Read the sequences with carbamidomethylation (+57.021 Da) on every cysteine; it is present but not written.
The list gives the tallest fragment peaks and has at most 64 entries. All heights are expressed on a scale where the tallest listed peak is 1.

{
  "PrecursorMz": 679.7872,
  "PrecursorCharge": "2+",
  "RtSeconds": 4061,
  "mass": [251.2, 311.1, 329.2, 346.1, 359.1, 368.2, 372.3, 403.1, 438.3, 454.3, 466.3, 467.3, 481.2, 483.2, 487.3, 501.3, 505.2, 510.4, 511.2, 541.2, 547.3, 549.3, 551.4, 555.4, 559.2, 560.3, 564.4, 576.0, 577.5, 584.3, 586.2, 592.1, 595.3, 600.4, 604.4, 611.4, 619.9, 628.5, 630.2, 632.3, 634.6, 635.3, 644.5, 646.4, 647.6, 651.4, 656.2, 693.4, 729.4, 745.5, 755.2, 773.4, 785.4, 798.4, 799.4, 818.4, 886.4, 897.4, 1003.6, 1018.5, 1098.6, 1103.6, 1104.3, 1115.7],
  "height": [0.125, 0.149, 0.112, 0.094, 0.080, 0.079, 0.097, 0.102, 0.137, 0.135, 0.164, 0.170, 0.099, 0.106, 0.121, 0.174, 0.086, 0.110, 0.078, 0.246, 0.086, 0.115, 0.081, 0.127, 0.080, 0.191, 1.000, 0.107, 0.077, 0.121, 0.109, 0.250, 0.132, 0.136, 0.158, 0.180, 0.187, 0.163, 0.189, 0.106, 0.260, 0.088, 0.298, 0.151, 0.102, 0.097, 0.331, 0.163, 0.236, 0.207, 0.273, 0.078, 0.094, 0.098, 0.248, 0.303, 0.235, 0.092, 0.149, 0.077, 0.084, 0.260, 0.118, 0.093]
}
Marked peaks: 656.2 is y5, 818.4 is b8, 755.2 is y6, 1103.6 is y9, 541.2 is y4, 886.4 is y7, 604.4 is b6, 454.3 is y3, 586.2 is b6-H2O
Proposed sequence: VGVGCMVDSCM[+15.9949]K
ID confidence: 99%
PTMs: oxidation on M11
Molecular formula: C52H91N15O19S4
Calculated monoisotopic mass: 1357.5499 Da
Precursor mass error: +7.4 ppm
Protein: Alcohol dehydrogenase GroES-like domain family protein (CGC20_18380, A0A3Q8IEG7)
Position in protein: 86-97
Neutral mass: 1357.560 Da
Residues the ladder does not order: V1-V3, G4-C5, C10-K12

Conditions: Sample origin: Leishmania donovani. Conditions of this sample: strain: HU3; material: promastigote cells; time: mid-logarithmic growth phase; medium: RPMI with 10% fetal bovine serum and hemin. Proteins were digested with trypsin. Measurements were performed with LTQ Orbitrap Velos as the instrument. MS2 resolution: low (0.5 m/z tolerance).